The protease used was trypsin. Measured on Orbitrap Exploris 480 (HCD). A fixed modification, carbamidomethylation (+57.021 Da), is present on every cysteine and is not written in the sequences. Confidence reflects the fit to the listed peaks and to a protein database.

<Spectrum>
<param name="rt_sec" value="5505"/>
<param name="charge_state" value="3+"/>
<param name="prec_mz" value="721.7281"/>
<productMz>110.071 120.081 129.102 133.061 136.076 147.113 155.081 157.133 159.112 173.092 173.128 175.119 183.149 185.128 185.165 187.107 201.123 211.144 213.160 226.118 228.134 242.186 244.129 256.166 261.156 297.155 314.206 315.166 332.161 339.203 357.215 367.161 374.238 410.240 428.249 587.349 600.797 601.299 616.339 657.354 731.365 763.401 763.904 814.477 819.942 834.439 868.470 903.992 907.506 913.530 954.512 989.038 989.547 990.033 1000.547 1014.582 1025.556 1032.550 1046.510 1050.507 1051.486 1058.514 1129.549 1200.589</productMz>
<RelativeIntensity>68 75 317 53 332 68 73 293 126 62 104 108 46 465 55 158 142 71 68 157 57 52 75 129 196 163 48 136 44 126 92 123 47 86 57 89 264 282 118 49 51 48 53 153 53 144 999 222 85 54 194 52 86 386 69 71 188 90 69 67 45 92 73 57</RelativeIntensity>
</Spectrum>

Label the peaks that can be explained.
136.08  imm Y
261.16  y2
297.16  internal-TVN-H2O
187.11  b2
814.48  y7
315.17  internal-TVN
159.11  a2
357.22  y3-NH3
1032.55  y19++
587.35  y5
989.55  y18++ iso1
907.51  y17++
244.13  y2-NH3
1014.58  y9
1050.51  b10
428.25  internal-TVNI
913.53  y8
133.06  y1
989.04  y18++
374.24  y3
332.16  b3-H2O

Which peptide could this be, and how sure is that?
1) VSYGEGTIKDVTVNINVIKN (confidence 0.99)
Probably mixed in: AGLPGPDPFAGDVTK, charge 2, m/z 721.37; its peaks: y1 147.11, b4 339.20, y8 834.44, y10 1046.51, y12 1200.59